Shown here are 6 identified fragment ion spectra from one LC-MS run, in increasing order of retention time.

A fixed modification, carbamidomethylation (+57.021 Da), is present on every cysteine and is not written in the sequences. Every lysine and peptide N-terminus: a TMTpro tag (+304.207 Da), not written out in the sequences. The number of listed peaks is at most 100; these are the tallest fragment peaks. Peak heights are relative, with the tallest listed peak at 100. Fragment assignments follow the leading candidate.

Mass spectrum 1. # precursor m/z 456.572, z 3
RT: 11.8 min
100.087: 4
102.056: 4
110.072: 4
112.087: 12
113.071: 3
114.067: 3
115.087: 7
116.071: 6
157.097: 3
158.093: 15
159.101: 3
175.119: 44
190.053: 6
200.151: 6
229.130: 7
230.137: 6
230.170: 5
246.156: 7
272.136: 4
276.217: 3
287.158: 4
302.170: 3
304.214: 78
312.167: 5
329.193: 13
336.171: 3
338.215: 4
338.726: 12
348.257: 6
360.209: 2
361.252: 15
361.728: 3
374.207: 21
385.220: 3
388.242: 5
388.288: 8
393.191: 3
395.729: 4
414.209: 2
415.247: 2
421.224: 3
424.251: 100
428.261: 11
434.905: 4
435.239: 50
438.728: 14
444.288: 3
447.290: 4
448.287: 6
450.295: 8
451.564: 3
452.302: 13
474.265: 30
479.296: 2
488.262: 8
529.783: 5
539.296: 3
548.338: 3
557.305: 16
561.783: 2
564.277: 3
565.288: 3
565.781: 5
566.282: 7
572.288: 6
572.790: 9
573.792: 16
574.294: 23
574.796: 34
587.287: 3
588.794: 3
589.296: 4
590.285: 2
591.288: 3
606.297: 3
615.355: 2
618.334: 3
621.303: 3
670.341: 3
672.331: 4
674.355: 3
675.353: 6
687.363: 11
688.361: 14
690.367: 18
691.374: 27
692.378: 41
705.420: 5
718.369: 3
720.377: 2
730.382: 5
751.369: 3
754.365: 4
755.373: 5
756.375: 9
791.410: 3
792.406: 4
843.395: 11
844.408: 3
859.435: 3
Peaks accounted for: 175.119 -> y1 +R, 246.156 -> y2 +A, 393.191 -> y3 +M(+15.99), 621.303 -> y5 +EV, 374.207 -> b4++, 438.728 -> b5++ +E, 488.262 -> b6++ +V, 561.783 -> b7++ +M(+15.99), 158.093 -> y1-NH3, 229.130 -> y2-NH3, 329.193 -> y3-CH4SO, 428.261 -> y4-CH4SO, 557.305 -> y5-CH4SO, 672.331 -> y6-CH4SO, 843.395 -> y8-CH4SO, 615.355 -> b3-NH3, 730.382 -> b4-NH3, 435.239 -> prec-CH4SO+++, 102.056 -> Imm-E, 112.087 -> Imm-R-NH3
Sequences that fit:
1. RGNDEVM(+15.99)AR	highly likely, 90%
Modified residues: oxidation on M7 | Order not shown by the fragments: R1-D4

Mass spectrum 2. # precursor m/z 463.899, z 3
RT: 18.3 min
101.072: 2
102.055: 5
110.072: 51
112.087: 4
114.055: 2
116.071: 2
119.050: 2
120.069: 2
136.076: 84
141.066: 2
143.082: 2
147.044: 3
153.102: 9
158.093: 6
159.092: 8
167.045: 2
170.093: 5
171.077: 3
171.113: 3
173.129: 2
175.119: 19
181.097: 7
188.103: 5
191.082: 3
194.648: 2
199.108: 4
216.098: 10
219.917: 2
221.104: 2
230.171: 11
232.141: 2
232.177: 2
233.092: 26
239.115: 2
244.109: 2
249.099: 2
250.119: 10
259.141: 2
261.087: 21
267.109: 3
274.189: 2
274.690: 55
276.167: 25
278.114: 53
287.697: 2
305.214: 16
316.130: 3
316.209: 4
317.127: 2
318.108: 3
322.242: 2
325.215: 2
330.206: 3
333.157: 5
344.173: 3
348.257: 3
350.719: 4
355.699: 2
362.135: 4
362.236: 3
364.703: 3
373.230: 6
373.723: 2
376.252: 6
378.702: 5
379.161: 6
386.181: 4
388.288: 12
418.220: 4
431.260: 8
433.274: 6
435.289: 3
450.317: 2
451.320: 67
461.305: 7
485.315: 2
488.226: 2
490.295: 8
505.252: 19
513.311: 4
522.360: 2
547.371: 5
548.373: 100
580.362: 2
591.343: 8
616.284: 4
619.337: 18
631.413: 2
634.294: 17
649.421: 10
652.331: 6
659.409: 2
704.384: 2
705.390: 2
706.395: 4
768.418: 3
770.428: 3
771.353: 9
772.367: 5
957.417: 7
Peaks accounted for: 175.119 -> y1 +R, 418.220 -> y3 +GW, 505.252 -> y4 +S, 634.294 -> y5 +E, 771.353 -> y6 +H, 386.181 -> y6++, 957.417 -> y8 +GE, 433.274 -> b1 +Q, 490.295 -> b2 +G, 619.337 -> b3 +E, 378.702 -> b4++ +H, 158.093 -> y1-NH3, 344.173 -> y2-NH3, 488.226 -> y4-NH3, 616.284 -> y5-H2O, 591.343 -> a3, 101.072 -> Imm-Q, 102.055 -> Imm-E, 110.072 -> Imm-H, 112.087 -> Imm-R-NH3, 159.092 -> Imm-W, 305.214 -> whole tag
Sequences that fit:
1. QGEHESGWR	almost certain, 99%
Modified residues: only the fixed ones | Order not shown by the fragments: G7-W8

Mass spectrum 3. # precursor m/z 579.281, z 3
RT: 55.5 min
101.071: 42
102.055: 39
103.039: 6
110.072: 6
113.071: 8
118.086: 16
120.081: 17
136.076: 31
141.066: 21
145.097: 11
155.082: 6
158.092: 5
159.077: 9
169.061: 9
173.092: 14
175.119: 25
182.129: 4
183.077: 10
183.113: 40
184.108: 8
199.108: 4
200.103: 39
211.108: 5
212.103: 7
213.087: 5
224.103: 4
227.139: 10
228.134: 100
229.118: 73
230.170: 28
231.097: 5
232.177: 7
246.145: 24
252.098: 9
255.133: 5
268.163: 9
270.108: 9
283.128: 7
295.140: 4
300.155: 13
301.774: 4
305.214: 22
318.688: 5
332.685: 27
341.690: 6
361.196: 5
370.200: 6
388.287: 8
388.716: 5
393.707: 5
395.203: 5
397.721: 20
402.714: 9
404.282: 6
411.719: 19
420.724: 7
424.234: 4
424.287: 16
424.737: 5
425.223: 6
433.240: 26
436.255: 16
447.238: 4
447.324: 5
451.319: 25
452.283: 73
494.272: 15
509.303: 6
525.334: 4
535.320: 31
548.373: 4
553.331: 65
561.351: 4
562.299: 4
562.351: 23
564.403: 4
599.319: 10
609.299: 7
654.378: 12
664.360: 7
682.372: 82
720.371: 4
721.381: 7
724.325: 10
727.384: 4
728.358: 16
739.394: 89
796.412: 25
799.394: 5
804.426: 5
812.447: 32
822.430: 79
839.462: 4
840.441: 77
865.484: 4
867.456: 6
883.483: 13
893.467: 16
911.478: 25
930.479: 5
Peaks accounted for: 175.119 -> y1 +R, 395.203 -> y3 +GY, 494.272 -> y4 +V, 609.299 -> y5 +D, 724.325 -> y6 +D, 436.255 -> b1 +M, 599.319 -> b2 +Y, 728.358 -> b3 +E, 799.394 -> b4 +A, 158.092 -> y1-NH3, 102.055 -> Imm-E, 136.076 -> Imm-Y, 305.214 -> whole tag
Sequences that fit:
1. MYEANVDDVGYR	highly likely, 90%
Modified residues: only the fixed ones | Order not shown by the fragments: N5-V6, G10-Y11

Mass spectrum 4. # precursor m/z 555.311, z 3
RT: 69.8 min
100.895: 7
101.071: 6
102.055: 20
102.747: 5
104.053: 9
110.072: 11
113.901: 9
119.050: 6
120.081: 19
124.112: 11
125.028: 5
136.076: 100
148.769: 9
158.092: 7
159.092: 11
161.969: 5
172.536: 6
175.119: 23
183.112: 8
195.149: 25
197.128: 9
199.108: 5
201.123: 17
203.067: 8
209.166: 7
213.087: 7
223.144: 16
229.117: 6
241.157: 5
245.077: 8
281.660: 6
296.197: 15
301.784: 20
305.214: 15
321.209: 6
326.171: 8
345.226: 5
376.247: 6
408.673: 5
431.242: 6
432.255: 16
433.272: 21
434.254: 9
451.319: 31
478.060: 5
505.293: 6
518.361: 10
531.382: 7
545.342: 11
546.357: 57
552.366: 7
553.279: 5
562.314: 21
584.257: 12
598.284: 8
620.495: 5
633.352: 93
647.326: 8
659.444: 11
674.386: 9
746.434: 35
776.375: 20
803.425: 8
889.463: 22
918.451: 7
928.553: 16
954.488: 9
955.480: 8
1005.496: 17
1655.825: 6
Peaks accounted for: 175.119 -> y1 +R, 345.226 -> y3 +GL, 432.255 -> y4 +S, 545.342 -> y5 +I, 674.386 -> y6 +E, 803.425 -> y7 +E, 918.451 -> y8 +D, 1005.496 -> y9 +S, 376.247 -> b1 +A, 433.272 -> b2 +G, 546.357 -> b3 +L, 659.444 -> b4 +I, 158.092 -> y1-NH3, 518.361 -> a3, 102.055 -> Imm-E, 305.214 -> whole tag
Sequences that fit:
1. AGLISDEEISGLR	almost certain, 99%
Modified residues: only the fixed ones | Order not shown by the fragments: G11-L12

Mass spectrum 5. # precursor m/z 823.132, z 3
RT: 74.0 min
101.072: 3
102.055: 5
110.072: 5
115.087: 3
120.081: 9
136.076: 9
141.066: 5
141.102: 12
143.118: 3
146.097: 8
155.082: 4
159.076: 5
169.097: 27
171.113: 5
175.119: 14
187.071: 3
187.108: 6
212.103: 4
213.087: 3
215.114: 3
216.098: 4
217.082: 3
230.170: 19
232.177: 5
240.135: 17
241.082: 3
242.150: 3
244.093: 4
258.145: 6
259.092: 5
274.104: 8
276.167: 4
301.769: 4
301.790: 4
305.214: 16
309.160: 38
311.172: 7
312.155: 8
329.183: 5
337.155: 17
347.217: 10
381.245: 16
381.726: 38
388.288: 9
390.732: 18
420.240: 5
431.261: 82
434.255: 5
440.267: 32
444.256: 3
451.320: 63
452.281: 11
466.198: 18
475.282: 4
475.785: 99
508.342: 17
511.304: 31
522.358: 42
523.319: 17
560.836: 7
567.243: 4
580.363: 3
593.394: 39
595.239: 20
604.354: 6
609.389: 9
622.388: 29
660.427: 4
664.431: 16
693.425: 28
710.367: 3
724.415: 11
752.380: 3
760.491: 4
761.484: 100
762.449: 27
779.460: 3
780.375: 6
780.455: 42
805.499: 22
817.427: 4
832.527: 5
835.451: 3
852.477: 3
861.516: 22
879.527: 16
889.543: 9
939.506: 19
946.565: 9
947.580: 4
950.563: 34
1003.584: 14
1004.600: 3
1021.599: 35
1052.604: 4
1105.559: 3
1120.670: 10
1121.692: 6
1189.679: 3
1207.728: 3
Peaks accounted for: 451.320 -> y1 +K, 522.358 -> y2 +A, 593.394 -> y3 +A, 664.431 -> y4 +A, 761.484 -> y5 +P, 381.245 -> y5++, 832.527 -> y6 +A, 889.543 -> y7 +G, 946.565 -> y8 +G, 1003.584 -> y9 +G, 452.281 -> b1 +F, 523.319 -> b2 +A, 622.388 -> b3 +V, 693.425 -> b4 +A, 780.455 -> b5 +S, 879.527 -> b6 +V, 950.563 -> b7 +A, 1021.599 -> b8 +A, 1120.670 -> b9 +V, 762.449 -> b5-H2O, 861.516 -> b6-H2O, 141.066 -> AS-H2O internal, 141.102 -> AP-CO internal, 143.118 -> AV-CO internal, 159.076 -> AS internal, 169.097 -> AP internal, 171.113 -> AV internal, 187.071 -> AD internal, 187.108 -> SV internal, 240.135 -> APA internal, 242.150 -> AVA internal, 244.093 -> DAG internal, 258.145 -> VAS internal, 274.104 -> SAD internal, 311.172 -> APAA internal, 329.183 -> AVAS internal, 120.081 -> Imm-F, 305.214 -> whole tag
Sequences that fit:
1. FAVASVAAVSADAGGGAPAAAK	almost certain, 99%
Modified residues: only the fixed ones | Order not shown by the fragments: S10-A13

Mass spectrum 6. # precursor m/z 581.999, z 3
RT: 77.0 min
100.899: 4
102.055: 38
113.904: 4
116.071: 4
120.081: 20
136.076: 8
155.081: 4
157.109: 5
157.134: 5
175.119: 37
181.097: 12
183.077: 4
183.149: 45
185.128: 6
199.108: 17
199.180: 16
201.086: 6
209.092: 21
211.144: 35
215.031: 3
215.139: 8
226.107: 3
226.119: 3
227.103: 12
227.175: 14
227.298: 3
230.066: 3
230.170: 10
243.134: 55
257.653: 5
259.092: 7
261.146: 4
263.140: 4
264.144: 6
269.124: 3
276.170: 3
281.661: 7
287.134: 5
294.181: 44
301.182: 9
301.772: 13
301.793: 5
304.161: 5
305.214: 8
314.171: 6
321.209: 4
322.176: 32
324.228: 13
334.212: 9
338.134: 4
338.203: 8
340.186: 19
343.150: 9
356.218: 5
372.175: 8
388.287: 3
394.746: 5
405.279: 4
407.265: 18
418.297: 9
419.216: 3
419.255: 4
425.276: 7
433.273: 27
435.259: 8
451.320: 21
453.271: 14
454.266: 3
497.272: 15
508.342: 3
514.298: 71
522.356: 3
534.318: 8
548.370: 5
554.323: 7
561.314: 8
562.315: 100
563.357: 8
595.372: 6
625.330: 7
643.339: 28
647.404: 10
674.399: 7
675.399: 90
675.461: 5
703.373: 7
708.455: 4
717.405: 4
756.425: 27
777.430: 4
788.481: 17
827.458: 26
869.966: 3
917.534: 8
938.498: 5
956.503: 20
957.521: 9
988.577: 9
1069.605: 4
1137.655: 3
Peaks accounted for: 175.119 -> y1 +R, 304.161 -> y2 +E, 514.298 -> y4 +PL, 257.653 -> y4++, 643.339 -> y5 +E, 322.176 -> y5++, 756.425 -> y6 +I, 827.458 -> y7 +A, 956.503 -> y8 +E, 433.273 -> b1 +Q, 562.315 -> b2 +E, 675.399 -> b3 +L, 788.481 -> b4 +L, 917.534 -> b5 +E, 157.109 -> y1-H2O, 287.134 -> y2-NH3, 497.272 -> y4-NH3, 625.330 -> y5-H2O, 938.498 -> y8-H2O, 405.279 -> a1, 534.318 -> a2, 647.404 -> a3, 157.134 -> AI-CO internal, 183.077 -> EA-H2O internal, 183.149 -> PL-CO internal, 185.128 -> AI internal, 199.108 -> EP-CO internal, 199.180 -> LL-CO internal, 201.086 -> EA internal, 209.092 -> EP-H2O internal, 211.144 -> PL internal, 215.139 -> EL-CO internal, 227.103 -> EP internal, 227.175 -> LL internal, 243.134 -> EL internal, 314.171 -> LEA internal, 340.186 -> IEP internal, 356.218 -> ELL internal, 453.271 -> IEPL internal, 102.055 -> Imm-E, 305.214 -> whole tag
Sequences that fit:
1. QELLEAIEPLER	almost certain, 99%
Modified residues: only the fixed ones | Order not shown by the fragments: P9-L10

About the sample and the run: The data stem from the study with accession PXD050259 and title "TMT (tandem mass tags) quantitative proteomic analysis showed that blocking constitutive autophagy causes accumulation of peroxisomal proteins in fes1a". Organism(s): Arabidopsis thaliana. Experimental condition: material: seedlings; medium: MS solid medium. The enzyme used for digestion was trypsin. Instrument: Q Exactive HF; fragmentation: HCD.